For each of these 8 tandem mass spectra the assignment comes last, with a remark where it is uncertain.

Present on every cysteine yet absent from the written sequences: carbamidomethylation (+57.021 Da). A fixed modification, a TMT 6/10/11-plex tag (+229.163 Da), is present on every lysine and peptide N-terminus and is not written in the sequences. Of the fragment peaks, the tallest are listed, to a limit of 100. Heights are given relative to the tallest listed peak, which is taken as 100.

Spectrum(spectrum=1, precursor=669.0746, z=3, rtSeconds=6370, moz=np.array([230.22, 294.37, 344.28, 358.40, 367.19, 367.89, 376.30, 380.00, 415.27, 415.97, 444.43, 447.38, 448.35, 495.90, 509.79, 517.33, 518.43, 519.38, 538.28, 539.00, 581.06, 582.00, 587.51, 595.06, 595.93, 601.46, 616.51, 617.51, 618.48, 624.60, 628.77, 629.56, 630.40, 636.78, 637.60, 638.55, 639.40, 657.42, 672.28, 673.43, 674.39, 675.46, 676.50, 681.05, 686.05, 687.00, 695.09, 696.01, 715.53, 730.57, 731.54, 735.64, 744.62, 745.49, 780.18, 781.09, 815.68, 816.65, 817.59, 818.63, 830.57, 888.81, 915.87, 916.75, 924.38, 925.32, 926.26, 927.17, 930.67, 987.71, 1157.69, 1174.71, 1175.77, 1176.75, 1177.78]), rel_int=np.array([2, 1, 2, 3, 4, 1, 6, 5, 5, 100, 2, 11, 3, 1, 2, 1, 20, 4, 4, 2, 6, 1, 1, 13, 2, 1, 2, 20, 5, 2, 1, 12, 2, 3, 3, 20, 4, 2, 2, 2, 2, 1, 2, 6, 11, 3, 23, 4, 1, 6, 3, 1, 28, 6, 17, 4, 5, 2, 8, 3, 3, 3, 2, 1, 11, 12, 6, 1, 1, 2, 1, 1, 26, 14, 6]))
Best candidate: KQN(deam)GMGLSIVAAK (prob. 98%)
Residues the ladder does not order: K1-N3, G4-M5
Interpreted peaks: 376.30 y1, 447.38 y2, 518.43 y3, 617.51 y4, 730.57 y5, 817.59 y6, 930.67 y7, 987.71 y8, 1175.77 y10, 830.57 b3, 415.97 b3²⁺, 538.28 b6²⁺, 595.06 b7²⁺, 638.55 b8²⁺, 695.09 b9²⁺, 744.62 b10²⁺, 780.18 b11²⁺, 815.68 b12²⁺, 629.56 b8-H2O²⁺, 686.05 b9-H2O²⁺, 448.35 y2 iso1, 519.38 y3 iso1, 618.48 y4 iso1, 731.54 y5 iso1, 818.63 y6 iso1, 1176.75 y10 iso1

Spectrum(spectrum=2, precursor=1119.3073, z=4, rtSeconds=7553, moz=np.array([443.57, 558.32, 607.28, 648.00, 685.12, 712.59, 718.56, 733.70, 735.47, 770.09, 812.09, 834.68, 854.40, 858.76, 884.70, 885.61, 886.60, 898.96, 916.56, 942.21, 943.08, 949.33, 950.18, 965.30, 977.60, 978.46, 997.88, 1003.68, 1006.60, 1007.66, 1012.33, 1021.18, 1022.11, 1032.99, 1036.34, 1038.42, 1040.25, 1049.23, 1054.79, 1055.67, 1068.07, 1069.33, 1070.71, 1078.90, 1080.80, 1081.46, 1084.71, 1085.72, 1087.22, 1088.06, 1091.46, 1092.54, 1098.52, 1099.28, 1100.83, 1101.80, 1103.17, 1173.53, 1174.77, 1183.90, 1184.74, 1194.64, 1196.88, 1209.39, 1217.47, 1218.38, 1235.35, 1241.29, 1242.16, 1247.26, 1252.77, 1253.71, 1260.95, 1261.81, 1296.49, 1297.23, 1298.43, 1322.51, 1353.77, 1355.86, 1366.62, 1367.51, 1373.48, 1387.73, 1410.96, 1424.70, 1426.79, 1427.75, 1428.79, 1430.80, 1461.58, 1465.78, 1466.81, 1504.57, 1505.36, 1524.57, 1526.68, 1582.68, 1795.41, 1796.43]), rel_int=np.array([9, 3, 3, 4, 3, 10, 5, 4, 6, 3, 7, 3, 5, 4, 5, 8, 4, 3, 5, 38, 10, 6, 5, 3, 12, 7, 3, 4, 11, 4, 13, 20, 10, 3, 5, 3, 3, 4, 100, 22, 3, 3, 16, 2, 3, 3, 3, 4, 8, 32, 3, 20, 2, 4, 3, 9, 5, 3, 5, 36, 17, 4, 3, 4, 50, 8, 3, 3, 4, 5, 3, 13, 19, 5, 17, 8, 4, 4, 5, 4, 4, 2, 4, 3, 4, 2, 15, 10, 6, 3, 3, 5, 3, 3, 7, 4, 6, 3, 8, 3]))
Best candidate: RGDVIDYSSSGVSTNDASPLDPITEEDEKSDQSGSK with an M+1 precursor (prob. 98%)
Residues the ladder does not order: R1-D3, V4-D6, Y7-G11, S13-N15, P19-D21, P22-D27, E28-D31, S33-K36
Interpreted peaks: 607.28 y4, 735.47 y5, 712.59 y9²⁺, 1054.79 y15²⁺, 1217.47 y18²⁺, 1260.95 y19²⁺, 1296.49 y20²⁺, 1353.77 y21²⁺, 558.32 b3, 885.61 b6, 1366.62 b11, 1465.78 b12, 942.21 b16²⁺, 977.60 b17²⁺, 1021.18 b18²⁺, 1183.90 b21²⁺, 443.57 b6²⁺ or b2, 1012.33 b18-H2O²⁺ or b18-NH3²⁺, 886.60 b6 iso1, 1367.51 b11 iso1, 1466.81 b12 iso1

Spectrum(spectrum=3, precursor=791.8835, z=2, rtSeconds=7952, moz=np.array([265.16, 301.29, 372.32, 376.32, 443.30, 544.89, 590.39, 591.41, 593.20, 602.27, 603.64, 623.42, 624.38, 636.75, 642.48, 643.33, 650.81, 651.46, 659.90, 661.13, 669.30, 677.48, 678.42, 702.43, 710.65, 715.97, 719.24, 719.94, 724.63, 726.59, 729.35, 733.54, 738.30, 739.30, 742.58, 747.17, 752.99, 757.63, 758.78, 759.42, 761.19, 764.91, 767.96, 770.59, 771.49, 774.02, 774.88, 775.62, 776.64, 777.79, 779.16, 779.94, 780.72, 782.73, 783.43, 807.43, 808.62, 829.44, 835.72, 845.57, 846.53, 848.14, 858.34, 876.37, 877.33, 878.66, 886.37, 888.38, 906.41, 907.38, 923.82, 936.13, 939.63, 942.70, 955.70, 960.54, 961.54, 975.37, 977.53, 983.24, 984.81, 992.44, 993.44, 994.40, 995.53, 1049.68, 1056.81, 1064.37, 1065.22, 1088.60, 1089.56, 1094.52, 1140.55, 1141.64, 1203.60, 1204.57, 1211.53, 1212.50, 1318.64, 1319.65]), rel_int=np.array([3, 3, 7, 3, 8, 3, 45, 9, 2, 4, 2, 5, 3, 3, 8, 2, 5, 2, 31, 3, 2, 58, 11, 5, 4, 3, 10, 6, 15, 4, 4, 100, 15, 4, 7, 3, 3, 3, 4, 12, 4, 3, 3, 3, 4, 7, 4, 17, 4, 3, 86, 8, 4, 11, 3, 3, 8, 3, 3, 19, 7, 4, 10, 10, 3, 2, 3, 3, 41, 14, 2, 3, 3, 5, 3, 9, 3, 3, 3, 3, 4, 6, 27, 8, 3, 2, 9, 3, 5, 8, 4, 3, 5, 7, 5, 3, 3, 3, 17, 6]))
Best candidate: AAAFSPADQDDFV (prob. 99%)
Residues the ladder does not order: P6-A7, F12-V13
Interpreted peaks: 265.16 y2, 623.42 y5, 738.30 y6, 906.41 y8, 993.44 y9, 1140.55 y10, 1211.53 y11, 301.29 b1, 372.32 b2, 443.30 b3, 590.39 b4, 677.48 b5, 845.57 b7, 960.54 b8, 1088.60 b9, 1203.60 b10, 1318.64 b11, 888.38 y8-H2O, 782.73 parent-H2O²⁺, 591.41 b4 iso1, 624.38 y5 iso1, 678.42 b5 iso1, 739.30 y6 iso1, 846.53 b7 iso1, 907.38 y8 iso1, 961.54 b8 iso1, 994.40 y9 iso1, 1089.56 b9 iso1, 1204.57 b10 iso1, 1212.50 y11 iso1, 1319.65 b11 iso1

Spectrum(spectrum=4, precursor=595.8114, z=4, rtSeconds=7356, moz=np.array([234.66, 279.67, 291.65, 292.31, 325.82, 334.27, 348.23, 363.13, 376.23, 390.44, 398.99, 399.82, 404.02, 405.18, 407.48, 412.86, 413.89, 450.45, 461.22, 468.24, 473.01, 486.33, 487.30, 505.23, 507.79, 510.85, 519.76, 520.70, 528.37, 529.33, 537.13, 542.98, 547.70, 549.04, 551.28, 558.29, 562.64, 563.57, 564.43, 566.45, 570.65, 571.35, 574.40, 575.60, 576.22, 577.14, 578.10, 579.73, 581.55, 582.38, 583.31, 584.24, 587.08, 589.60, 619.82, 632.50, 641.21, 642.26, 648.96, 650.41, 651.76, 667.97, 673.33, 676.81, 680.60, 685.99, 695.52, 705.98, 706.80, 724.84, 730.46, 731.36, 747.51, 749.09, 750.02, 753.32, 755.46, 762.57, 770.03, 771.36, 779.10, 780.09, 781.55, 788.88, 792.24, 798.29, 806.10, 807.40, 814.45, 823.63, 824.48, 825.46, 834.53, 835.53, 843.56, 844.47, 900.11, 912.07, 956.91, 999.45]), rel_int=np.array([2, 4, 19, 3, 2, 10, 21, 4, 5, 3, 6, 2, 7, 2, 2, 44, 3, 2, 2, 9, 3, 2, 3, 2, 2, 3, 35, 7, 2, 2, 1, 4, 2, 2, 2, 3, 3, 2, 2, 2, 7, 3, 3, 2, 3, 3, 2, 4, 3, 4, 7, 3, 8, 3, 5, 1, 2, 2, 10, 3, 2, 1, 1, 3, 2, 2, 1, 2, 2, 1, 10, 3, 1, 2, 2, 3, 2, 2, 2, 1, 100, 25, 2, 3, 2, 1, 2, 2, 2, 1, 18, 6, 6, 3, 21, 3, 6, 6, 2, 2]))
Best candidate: THNLEPYFESFIN(deam)NLRR (prob. 95%)
Residues the ladder does not order: T1-H2, F8-E9, S10-N13, N14-R17
Interpreted peaks: 558.29 y4, 510.85 y8²⁺, 648.96 y10²⁺, 730.46 y11²⁺, 779.10 y12²⁺, 519.76 y12³⁺, 843.56 y13²⁺, 900.11 y14²⁺, 468.24 b2, 582.38 b3, 291.65 b3²⁺, 348.23 b4²⁺, 824.48 b5, 412.86 b5²⁺, 825.46 b5 iso1

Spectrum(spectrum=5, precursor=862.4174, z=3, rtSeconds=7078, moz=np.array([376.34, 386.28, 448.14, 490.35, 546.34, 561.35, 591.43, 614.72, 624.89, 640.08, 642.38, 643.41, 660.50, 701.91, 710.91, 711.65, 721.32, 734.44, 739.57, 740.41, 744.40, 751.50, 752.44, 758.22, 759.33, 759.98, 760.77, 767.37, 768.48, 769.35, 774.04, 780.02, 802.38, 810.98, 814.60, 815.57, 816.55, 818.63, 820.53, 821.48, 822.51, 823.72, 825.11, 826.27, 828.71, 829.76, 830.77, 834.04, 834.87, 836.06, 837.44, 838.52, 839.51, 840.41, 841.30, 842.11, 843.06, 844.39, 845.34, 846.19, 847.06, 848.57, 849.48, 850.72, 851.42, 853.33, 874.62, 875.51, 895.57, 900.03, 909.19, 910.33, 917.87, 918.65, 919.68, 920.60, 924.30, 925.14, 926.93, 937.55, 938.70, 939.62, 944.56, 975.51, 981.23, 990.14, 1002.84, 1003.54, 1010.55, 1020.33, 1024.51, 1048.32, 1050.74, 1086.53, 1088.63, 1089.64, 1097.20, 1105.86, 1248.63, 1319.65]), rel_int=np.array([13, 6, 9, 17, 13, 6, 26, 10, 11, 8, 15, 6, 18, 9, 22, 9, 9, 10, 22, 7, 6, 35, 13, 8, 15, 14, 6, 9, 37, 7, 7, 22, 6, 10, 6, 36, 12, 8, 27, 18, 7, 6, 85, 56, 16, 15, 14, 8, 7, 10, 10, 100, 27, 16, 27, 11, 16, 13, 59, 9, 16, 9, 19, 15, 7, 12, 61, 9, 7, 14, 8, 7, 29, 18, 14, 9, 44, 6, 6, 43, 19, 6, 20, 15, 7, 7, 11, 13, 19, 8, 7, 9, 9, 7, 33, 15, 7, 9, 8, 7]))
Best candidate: GVCPTACICATDIVSCTNK (prob. 90%)
Residues the ladder does not order: G1-V2, P4-T5
Interpreted peaks: 376.34 y1, 490.35 y2, 591.43 y3, 751.50 y4, 838.52 y5, 937.55 y6, 1050.74 y7, 386.28 b2, 546.34 b3, 744.40 b5, 815.57 b6, 975.51 b7, 1088.63 b8, 1248.63 b9, 1319.65 b10, 710.91 b11²⁺, 768.48 b12²⁺, 825.11 b13²⁺, 874.62 b14²⁺, 1105.86 b18²⁺, 734.44 y4-NH3, 820.53 y5-H2O, 701.91 b11-H2O²⁺, 909.19 b15-H2O²⁺, 624.89 b9²⁺ or y9-H2O²⁺, 660.50 b10²⁺ or y10-H2O²⁺, 752.44 y4 iso1, 816.55 b6 iso1, 839.51 y5 iso1, 938.70 y6 iso1, 1089.64 b8 iso1

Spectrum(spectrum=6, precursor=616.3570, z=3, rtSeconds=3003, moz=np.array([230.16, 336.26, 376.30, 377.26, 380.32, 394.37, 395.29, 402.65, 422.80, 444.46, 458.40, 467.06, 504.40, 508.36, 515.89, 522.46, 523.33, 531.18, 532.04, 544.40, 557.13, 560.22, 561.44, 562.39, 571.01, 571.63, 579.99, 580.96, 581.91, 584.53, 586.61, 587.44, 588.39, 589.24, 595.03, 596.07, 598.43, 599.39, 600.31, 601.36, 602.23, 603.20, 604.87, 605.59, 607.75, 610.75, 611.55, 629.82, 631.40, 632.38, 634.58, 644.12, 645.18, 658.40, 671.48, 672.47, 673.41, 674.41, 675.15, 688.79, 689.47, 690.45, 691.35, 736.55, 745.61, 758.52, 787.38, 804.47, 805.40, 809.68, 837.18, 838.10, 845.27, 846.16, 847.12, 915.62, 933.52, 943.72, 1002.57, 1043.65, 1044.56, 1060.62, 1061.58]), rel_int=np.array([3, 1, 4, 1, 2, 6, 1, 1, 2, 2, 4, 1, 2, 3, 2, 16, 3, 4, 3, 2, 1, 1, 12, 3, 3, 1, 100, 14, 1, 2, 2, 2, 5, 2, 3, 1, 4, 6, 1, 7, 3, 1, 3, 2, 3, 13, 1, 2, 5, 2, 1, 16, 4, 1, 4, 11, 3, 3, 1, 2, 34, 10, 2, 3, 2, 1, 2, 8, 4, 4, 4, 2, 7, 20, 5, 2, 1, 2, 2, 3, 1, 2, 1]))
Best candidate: KAEGAQN(deam)QGQK (prob. 90%); else KAEGAQNQ(deam)GQK (prob. 5%)
Residues the ladder does not order: A2-E3, G4-A5, G9-Q10
Interpreted peaks (best match): 376.30 y1, 561.44 y3, 689.47 y4, 804.47 y5, 1060.62 y8, 587.44 b1, 915.62 b5, 1043.65 b6, 522.46 b6²⁺, 579.99 b7²⁺, 644.12 b8²⁺, 736.55 b10²⁺, 671.48 y4-H2O, 672.47 b9²⁺ or y4-NH3, 610.75 parent-H2O³⁺, 377.26 y1 iso1, 562.39 y3 iso1, 690.45 y4 iso1, 805.40 y5 iso1, 1044.56 b6 iso1, 1061.58 y8 iso1

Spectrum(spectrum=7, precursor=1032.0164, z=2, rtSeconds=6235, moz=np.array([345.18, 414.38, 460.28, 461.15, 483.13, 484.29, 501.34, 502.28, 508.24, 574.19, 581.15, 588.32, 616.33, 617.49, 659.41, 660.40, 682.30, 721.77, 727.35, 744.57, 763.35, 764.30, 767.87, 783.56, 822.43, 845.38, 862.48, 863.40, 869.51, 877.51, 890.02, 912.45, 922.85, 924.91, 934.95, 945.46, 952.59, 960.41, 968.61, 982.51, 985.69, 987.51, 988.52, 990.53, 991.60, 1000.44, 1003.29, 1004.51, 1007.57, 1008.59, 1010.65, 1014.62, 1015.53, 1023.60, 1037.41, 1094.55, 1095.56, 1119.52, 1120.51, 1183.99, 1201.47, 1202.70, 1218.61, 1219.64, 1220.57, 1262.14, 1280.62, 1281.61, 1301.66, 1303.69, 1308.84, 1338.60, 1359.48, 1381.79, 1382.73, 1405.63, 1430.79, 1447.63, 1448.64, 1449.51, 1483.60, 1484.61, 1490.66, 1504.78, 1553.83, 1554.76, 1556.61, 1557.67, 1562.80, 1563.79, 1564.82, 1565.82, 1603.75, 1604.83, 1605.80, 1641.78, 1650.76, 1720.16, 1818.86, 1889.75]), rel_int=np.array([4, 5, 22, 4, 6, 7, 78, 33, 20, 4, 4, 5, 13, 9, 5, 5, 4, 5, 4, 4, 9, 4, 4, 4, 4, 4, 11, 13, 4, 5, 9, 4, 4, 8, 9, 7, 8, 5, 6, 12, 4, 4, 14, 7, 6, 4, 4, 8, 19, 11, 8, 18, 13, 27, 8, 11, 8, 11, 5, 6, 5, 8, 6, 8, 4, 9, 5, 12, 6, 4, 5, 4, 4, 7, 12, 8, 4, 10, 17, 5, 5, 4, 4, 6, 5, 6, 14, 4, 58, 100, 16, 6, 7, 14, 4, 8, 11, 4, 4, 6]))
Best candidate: DDGVFVQEVTQN(deam)SPAAR (prob. 80%); else DDGVFVQEVTQ(deam)NSPAAR (prob. 20%)
Interpreted peaks (best match): 501.34 y5, 845.38 y8, 1603.75 y15, 345.18 b1, 460.28 b2, 763.35 b5, 862.48 b6, 990.53 b7, 1119.52 b8, 1218.61 b9, 1562.80 b12, 484.29 y5-NH3, 727.35 y7-NH3, 1301.66 b10-H2O, 588.32 a4, 616.33 y6 or b4, 1447.63 y13 or b11, 461.15 b2 iso1, 502.28 y5 iso1, 764.30 b5 iso1, 1120.51 b8 iso1

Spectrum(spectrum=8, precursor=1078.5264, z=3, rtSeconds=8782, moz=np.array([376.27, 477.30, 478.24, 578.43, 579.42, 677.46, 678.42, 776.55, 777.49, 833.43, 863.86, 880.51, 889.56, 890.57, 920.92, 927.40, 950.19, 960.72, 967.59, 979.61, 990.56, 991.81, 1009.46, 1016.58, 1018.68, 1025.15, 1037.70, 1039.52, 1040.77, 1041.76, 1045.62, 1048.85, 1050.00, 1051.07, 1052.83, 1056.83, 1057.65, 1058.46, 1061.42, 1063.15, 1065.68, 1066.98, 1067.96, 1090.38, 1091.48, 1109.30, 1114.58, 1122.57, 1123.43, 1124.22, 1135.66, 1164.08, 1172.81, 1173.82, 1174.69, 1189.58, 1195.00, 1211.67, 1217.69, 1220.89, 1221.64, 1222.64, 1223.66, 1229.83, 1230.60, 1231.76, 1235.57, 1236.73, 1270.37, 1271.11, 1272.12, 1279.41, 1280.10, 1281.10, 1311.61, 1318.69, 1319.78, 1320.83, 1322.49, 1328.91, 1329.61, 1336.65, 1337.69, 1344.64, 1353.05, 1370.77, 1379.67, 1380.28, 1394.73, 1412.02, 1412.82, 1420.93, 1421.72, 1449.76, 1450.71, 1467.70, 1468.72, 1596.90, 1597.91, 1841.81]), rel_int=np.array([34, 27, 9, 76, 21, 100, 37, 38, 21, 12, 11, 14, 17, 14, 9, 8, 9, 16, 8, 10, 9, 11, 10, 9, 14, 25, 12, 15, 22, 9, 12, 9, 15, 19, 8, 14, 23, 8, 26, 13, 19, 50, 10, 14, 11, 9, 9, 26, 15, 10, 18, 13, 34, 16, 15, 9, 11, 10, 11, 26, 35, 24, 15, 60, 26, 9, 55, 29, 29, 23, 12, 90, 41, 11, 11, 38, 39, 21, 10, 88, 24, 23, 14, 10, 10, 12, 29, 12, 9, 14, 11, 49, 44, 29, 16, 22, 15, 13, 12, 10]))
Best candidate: ASS(ph)PVEELLTMEDEGNSDMLVVTTK (prob. 80%); else AS(ph)SPVEELLTMEDEGNSDMLVVTTK (prob. 20%)
Interpreted peaks (best match): 376.27 y1, 477.30 y2, 578.43 y3, 677.46 y4, 776.55 y5, 889.56 y6, 1135.66 y8, 1056.83 y17²⁺, 880.51 b6, 1009.46 b7, 1122.57 b8, 1235.57 b9, 1467.70 b11, 1596.90 b12, 920.92 b14²⁺, 1050.00 b17²⁺, 1172.81 b19²⁺, 1229.83 b20²⁺, 1279.41 b21²⁺, 1328.91 b22²⁺, 1164.08 b19-H2O²⁺, 1280.10 b22-H3PO4²⁺, 1319.78 b22-H2O²⁺, 1420.93 b24-H2O²⁺, 1318.69 b10-H2O or y10-H2O, 1336.65 b10 or y10, 478.24 y2 iso1, 579.42 y3 iso1, 678.42 y4 iso1, 777.49 y5 iso1, 1123.43 b8 iso1, 1236.73 b9 iso1, 1468.72 b11 iso1, 1597.91 b12 iso1

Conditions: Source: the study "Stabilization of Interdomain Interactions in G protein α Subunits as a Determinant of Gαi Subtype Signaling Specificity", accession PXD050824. The sample derives from Homo sapiens. Digestion enzyme: trypsin. Spectra were recorded on Orbitrap Fusion using CID fragmentation. The fragment scans are low resolution (about ±0.5 m/z).